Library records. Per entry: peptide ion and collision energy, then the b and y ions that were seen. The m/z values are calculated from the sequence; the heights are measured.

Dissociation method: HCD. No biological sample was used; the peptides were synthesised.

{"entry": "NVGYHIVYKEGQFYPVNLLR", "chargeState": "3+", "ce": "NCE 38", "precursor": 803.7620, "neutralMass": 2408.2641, "peakList": [[136.074,23,"immonium Y"],[175.119,24,"y1"],[214.119,35,"b2"],[271.140,15,"b3"],[288.203,4,"y2"],[356.229,7,"y6++"],[401.287,4,"y3"],[434.203,3,"b4"],[515.330,12,"y4"],[571.262,18,"b5"],[614.398,10,"y5"],[630.822,1,"b11++"],[684.346,15,"b6"],[711.451,100,"y6"],[732.404,2,"y12++"],[783.415,12,"b7"],[813.936,1,"y13++"],[874.515,32,"y7"],[946.478,6,"b8"],[1021.583,25,"y8"],[1074.573,2,"b9"],[1149.641,4,"y9"],[1206.663,14,"y10"],[1335.706,12,"y11"],[1463.801,4,"y12"],[1626.864,5,"y13"],[1725.932,3,"y14"]]}

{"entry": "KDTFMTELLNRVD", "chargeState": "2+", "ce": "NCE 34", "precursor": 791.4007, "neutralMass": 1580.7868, "peakList": [[134.045,1,"y1"],[244.129,48,"b2"],[345.177,20,"b3"],[389.214,8,"y3"],[492.245,10,"b4"],[503.257,24,"y4"],[616.341,34,"y5"],[623.286,8,"b5"],[675.348,21,"b11++"],[724.333,4,"b6"],[724.882,9,"b12++"],[729.425,45,"y6"],[853.376,7,"b7"],[858.468,43,"y7"],[959.516,100,"y8"],[966.460,5,"b8"],[1079.544,3,"b9"],[1090.556,82,"y9"],[1193.587,3,"b10"],[1237.625,34,"y10"],[1338.672,35,"y11"],[1453.699,23,"y12"]]}

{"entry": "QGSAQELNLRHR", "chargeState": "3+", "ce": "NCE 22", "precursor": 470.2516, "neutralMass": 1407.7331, "peakList": [[175.119,3,"y1"],[186.087,3,"b2"],[273.119,1,"b3"],[291.185,2,"y4++"],[312.178,1,"y2"],[344.156,8,"b4"],[348.207,8,"y5++"],[404.749,23,"y6++"],[469.270,100,"y7++"],[533.299,67,"y8++"],[568.818,20,"y9++"],[612.334,22,"y10++"],[617.818,2,"b11++"],[640.845,22,"y11++"]]}

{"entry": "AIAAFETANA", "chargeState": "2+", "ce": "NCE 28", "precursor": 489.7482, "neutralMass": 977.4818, "peakList": [[185.128,100,"b2"],[204.098,60,"y2"],[256.166,55,"b3"],[327.203,27,"b4"],[376.183,14,"y4"],[474.271,15,"b5"],[704.361,16,"b7"]]}

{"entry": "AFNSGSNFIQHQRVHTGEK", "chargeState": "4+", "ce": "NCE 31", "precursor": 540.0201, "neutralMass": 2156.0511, "peakList": [[147.113,75,"y1"],[219.113,77,"b2"],[276.155,11,"y2"],[276.156,11,"y7+++"],[333.177,19,"y3"],[407.215,9,"y10+++"],[434.225,38,"y4"],[477.759,14,"y8++"],[493.932,11,"y12+++"],[546.289,54,"y9++"],[560.957,24,"y14+++"],[571.283,21,"y5"],[579.964,37,"y15+++"],[608.968,82,"b16+++"],[608.975,82,"y16+++"],[610.318,67,"y10++"],[646.989,20,"y17+++"],[666.860,89,"y11++"],[740.394,70,"y12++"],[797.416,60,"y13++"],[840.932,37,"y14++"],[869.443,100,"y15++"],[912.948,38,"b16++"],[912.959,38,"y16++"]]}

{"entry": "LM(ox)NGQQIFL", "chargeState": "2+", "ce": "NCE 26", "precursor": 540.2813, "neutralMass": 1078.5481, "peakList": [[132.102,54,"y1"],[279.170,100,"y2"],[648.372,33,"y5"],[688.308,58,"b6"],[801.392,70,"b7"],[948.461,24,"b8"]]}

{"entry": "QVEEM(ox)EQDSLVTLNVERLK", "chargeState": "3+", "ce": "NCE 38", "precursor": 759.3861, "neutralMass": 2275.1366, "peakList": [[147.113,9,"y1"],[228.134,15,"b2"],[260.197,4,"y2"],[357.177,3,"b3"],[416.298,18,"y3"],[486.795,7,"y8++"],[536.330,2,"y9++"],[545.341,22,"y4"],[633.255,3,"b5"],[644.409,22,"y5"],[757.930,3,"y13++"],[758.452,72,"y6"],[871.536,41,"y7"],[972.584,100,"y8"],[1071.652,43,"y9"],[1184.736,9,"y10"],[1271.768,13,"y11"],[1386.795,7,"y12"]]}

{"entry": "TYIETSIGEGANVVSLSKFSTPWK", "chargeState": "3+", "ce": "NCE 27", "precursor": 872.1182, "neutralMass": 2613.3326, "peakList": [[147.113,15,"y1"],[265.118,76,"b2"],[378.202,19,"b3"],[430.245,18,"y3"],[507.245,16,"b4"],[608.293,11,"b5"],[765.393,12,"y6"],[782.430,11,"y14++"],[810.941,22,"y15++"],[903.973,100,"y17++"],[960.515,36,"y18++"],[980.520,12,"y8"],[1004.031,67,"y19++"],[1054.555,47,"y20++"],[1119.076,46,"y21++"],[1175.618,23,"y22++"],[1180.636,15,"y10"]]}

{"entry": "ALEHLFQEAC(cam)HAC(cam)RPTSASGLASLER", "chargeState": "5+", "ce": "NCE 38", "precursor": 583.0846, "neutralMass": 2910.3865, "peakList": [[175.119,59,"y1"],[185.128,21,"b2"],[209.126,2,"y3++"],[226.119,5,"b4++"],[252.642,3,"y4++"],[288.161,1,"y5++"],[304.162,33,"y2"],[314.171,1,"b3"],[356.195,1,"b6++"],[417.246,37,"y3"],[420.224,2,"b7++"],[451.230,25,"b4"],[484.745,2,"b8++"],[504.278,100,"y4"],[564.314,23,"b5"],[571.621,10,"y16+++"],[575.315,75,"y5"],[624.965,4,"y17+++"],[648.644,4,"y18+++"],[670.309,2,"b17+++"],[672.865,5,"y13++"],[688.399,5,"y6"],[691.658,2,"y19+++"],[693.988,4,"b18+++"],[704.327,2,"b12++"],[711.382,10,"b6"],[722.998,6,"b19+++"],[742.006,6,"b20+++"],[745.420,10,"y7"],[752.880,19,"y14++"],[783.367,7,"y21+++"],[788.399,37,"y15++"],[821.062,3,"y22+++"],[832.452,9,"y8"],[839.441,4,"b7"],[856.928,23,"y16++"],[862.393,2,"b14++"],[903.489,5,"y9"],[936.944,13,"y17++"],[968.484,4,"b8"],[972.462,11,"y18++"],[990.521,4,"y10"],[1036.984,10,"y19++"],[1039.521,3,"b9"],[1101.013,5,"y20++"],[1112.505,4,"b20++"],[1174.547,4,"y21++"],[1188.622,7,"y12"],[1199.551,2,"b10"]]}

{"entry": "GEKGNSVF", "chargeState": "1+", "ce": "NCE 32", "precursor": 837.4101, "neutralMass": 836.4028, "peakList": [[187.071,9,"b2"],[315.166,18,"b3"],[372.188,45,"b4"],[466.230,22,"y4"],[486.231,58,"b5"],[523.251,22,"y5"],[573.263,63,"b6"],[651.346,92,"y6"],[672.331,100,"b7"]]}

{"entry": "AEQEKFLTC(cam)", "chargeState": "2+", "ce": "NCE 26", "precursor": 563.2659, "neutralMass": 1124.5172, "peakList": [[179.048,100,"y1"],[201.087,39,"b2"],[280.096,66,"y2"],[329.146,12,"b3"],[463.226,12,"y7++"],[527.747,9,"y8++"],[668.344,21,"y5"],[733.352,13,"b6"],[797.386,30,"y6"],[846.436,38,"b7"],[925.445,38,"y7"],[947.483,31,"b8"]]}

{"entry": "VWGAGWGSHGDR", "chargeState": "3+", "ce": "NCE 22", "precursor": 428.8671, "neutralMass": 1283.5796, "peakList": [[175.119,2,"y1"],[242.617,1,"y4++"],[286.155,16,"b2"],[314.644,3,"y6++"],[343.176,1,"b3"],[347.167,2,"y3"],[407.683,2,"y7++"],[414.214,1,"b4"],[436.194,10,"y8++"],[471.712,5,"y9++"],[484.226,2,"y4"],[500.223,100,"y10++"],[571.258,2,"y5"],[593.263,30,"y11++"],[628.280,11,"y6"],[814.359,1,"y7"],[871.381,2,"y8"]]}